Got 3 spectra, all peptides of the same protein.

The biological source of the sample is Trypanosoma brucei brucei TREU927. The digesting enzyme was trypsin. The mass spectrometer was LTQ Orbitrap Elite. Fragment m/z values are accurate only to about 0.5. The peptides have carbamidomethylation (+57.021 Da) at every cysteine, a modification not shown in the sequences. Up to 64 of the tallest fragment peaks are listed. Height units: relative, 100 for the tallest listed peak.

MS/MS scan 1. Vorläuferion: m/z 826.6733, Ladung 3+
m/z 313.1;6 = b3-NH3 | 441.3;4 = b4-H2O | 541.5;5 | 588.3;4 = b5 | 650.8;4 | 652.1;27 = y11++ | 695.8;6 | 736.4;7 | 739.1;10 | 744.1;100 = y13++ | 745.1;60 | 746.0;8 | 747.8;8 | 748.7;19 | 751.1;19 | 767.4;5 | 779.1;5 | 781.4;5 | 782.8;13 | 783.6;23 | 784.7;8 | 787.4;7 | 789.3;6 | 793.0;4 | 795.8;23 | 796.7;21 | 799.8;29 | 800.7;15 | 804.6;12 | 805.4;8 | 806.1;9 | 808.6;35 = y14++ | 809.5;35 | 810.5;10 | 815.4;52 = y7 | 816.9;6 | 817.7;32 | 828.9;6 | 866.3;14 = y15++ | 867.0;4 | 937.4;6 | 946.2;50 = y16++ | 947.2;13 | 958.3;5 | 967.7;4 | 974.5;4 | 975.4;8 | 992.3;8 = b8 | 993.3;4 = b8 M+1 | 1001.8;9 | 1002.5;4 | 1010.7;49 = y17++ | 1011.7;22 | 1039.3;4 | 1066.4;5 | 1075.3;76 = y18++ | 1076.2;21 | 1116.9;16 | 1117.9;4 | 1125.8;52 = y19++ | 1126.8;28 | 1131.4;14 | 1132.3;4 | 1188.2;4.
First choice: NNTEECDEPSPNEFTTTHEAR
Confidence: 0.99

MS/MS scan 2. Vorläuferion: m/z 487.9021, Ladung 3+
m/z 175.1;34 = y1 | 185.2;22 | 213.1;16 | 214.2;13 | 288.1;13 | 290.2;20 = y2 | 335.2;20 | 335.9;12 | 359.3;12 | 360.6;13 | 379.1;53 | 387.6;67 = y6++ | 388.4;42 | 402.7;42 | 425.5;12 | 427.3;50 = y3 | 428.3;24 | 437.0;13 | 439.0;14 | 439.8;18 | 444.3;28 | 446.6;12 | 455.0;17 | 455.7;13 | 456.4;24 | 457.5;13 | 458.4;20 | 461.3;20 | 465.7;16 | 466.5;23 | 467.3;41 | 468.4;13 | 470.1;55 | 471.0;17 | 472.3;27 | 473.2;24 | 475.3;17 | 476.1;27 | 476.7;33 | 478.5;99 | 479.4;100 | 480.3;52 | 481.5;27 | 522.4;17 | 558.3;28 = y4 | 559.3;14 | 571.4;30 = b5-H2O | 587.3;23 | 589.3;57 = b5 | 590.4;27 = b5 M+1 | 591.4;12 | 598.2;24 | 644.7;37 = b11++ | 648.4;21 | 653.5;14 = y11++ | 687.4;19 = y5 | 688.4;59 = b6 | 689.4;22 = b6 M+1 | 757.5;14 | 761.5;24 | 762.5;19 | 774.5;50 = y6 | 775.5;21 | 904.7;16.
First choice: RLSMTVSEMHDR
Confidence: 0.99

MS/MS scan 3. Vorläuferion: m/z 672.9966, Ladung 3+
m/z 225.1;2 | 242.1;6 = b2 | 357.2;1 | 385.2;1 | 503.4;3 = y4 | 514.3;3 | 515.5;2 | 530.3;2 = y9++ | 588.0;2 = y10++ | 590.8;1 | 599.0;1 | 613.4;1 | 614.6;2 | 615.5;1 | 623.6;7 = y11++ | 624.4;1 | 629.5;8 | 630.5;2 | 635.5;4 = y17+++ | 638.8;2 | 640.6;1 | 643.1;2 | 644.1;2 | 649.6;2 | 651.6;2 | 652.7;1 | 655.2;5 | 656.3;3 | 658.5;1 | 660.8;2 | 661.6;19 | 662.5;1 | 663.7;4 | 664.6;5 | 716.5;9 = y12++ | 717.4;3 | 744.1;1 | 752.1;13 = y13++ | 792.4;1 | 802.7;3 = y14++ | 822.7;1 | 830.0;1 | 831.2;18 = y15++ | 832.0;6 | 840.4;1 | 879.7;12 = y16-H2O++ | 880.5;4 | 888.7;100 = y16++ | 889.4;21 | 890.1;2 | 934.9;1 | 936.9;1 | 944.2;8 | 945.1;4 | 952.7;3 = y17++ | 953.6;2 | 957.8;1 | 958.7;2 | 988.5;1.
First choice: LQDGTAWADRDDGLSLQR
Confidence: 0.99

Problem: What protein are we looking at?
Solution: Uncharacterized protein (Tb10.61.0190, Q387Q6).

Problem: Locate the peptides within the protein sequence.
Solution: NNTEECDEPSPNEFTTTHEAR (99-119), LQDGTAWADRDDGLSLQR (647-664), RLSMTVSEMHDR (727-738).

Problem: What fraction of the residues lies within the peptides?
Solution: 51 of its 803 residues (6%).